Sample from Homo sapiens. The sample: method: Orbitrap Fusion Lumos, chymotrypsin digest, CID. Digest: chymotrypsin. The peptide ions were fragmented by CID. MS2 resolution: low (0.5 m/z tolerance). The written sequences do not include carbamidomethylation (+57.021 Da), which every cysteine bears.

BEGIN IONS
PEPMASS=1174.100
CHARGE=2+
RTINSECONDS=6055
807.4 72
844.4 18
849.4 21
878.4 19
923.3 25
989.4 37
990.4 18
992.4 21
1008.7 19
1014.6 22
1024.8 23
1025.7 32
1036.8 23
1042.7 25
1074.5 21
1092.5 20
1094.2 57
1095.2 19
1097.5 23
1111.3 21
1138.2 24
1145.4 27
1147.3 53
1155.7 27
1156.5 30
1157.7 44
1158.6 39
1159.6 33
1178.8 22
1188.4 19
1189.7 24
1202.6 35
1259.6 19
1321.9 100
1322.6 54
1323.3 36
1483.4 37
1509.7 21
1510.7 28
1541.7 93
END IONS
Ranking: unidentified
Precursor neutral mass: 2346.185 Da